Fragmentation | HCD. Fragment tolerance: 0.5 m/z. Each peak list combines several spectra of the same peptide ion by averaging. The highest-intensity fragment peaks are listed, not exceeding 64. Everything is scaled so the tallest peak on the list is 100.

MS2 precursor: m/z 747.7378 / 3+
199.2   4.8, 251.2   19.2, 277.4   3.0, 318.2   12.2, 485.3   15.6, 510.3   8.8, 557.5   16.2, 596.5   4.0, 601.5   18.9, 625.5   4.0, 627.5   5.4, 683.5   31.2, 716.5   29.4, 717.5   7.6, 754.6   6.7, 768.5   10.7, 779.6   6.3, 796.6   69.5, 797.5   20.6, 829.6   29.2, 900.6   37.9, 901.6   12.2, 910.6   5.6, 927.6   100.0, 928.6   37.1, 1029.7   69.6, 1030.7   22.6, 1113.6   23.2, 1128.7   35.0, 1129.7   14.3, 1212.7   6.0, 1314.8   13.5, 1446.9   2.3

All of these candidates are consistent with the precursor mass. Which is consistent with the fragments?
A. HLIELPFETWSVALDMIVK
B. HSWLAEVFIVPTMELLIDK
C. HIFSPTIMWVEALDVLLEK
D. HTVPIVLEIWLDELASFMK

Answer: C
The counts of b and y ions that match are 1 for A, 2 for B, 17 for C and 2 for D.

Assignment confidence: very high, 99%
Ion assignments: b2 = 251.2, b4 = 485.3, b9^2 = 557.5, y5 = 601.5, b6 = 683.5, y6 = 716.5, y6 13C = 717.5, b13-18^2 = 754.6, a7 = 768.5, b7 = 796.6, b7 13C = 797.5, y7 = 829.6, y8 = 900.6, y8 13C = 901.6, b8-17 = 910.6, b8 = 927.6, b8 13C = 928.6, y9 = 1029.7, y9 13C = 1030.7, b9 = 1113.6, y10 = 1128.7, y10 13C = 1129.7, b10 = 1212.7, y11 = 1314.8